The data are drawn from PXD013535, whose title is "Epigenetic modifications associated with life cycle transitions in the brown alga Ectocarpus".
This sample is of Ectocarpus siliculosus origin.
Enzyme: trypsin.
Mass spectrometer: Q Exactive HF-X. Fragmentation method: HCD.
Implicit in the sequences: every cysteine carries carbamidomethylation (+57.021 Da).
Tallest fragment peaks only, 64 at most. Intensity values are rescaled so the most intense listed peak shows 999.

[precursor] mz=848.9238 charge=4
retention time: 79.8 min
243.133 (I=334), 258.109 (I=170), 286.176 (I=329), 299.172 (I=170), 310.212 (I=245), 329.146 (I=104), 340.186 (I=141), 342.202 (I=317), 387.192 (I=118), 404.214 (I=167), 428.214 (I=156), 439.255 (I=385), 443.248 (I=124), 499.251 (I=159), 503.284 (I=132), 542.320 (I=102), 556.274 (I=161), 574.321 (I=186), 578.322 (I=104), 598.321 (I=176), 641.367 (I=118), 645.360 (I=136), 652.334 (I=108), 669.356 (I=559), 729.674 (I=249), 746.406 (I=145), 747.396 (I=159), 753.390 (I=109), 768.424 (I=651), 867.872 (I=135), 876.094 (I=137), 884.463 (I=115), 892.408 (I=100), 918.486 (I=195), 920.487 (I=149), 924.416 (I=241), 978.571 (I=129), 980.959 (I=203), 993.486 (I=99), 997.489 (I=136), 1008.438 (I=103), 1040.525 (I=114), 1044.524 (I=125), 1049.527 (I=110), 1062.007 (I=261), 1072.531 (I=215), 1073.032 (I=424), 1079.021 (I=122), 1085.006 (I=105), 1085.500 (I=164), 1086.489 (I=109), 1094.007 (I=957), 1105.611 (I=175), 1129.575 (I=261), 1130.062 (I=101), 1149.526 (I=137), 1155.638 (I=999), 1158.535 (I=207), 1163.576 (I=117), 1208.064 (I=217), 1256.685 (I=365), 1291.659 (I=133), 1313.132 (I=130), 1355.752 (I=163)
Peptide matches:
1. AVQEAGLVPIVEPEILM[Oxidation]DGDHNMATTAAVQEK - high
Modifications: oxidation on M17 | Molecular formula: C145H238N38O51S2 | Calculated monoisotopic mass: 3391.6640 Da | Mass error: +0.6 ppm
Identified fragments:
243.133 (I=334) = internal EI, 258.109 (I=170) = internal QE, 286.176 (I=329) = unknown, 299.172 (I=170) = b3, 310.212 (I=245) = internal LVP, 329.146 (I=104) = internal QEA, 340.186 (I=141) = internal PEI, 342.202 (I=317) = internal IVE, 387.192 (I=118) = y3-NH3, 404.214 (I=167) = y3, 428.214 (I=156) = b4, 439.255 (I=385) = internal PIVE, 443.248 (I=124) = unknown, 499.251 (I=159) = b5, 503.284 (I=132) = y4, 542.320 (I=102) = unknown, 556.274 (I=161) = b6, 574.321 (I=186) = y5, 578.322 (I=104) = unknown, 598.321 (I=176) = unknown, 641.367 (I=118) = a7, 645.360 (I=136) = y6, 652.334 (I=108) = b7-NH3, 669.356 (I=559) = b7, 729.674 (I=249) = y20+++, 746.406 (I=145) = y7, 747.396 (I=159) = unknown, 753.390 (I=109) = unknown, 768.424 (I=651) = b8, 867.872 (I=135) = y16++, 876.094 (I=137) = unknown, 884.463 (I=115) = unknown, 892.408 (I=100) = unknown, 918.486 (I=195) = y9, 920.487 (I=149) = unknown, 924.416 (I=241) = y17++, 978.571 (I=129) = b10, 980.959 (I=203) = y18++, 993.486 (I=99) = unknown, 997.489 (I=136) = unknown, 1008.438 (I=103) = unknown, 1040.525 (I=114) = unknown, 1044.524 (I=125) = unknown, 1049.527 (I=110) = y10, 1062.007 (I=261) = y20-CH4SO++, 1072.531 (I=215) = unknown, 1073.032 (I=424) = unknown, 1079.021 (I=122) = unknown, 1085.006 (I=105) = y20-H2O++, 1085.500 (I=164) = y20-NH3++, 1086.489 (I=109) = unknown, 1094.007 (I=957) = y20++, 1105.611 (I=175) = unknown, 1129.575 (I=261) = unknown, 1130.062 (I=101) = unknown, 1149.526 (I=137) = y21-H2O++, 1155.638 (I=999) = unknown, 1158.535 (I=207) = y21++, 1163.576 (I=117) = y11, 1208.064 (I=217) = y22++, 1256.685 (I=365) = unknown, 1291.659 (I=133) = unknown, 1313.132 (I=130) = y24++, 1355.752 (I=163) = unknown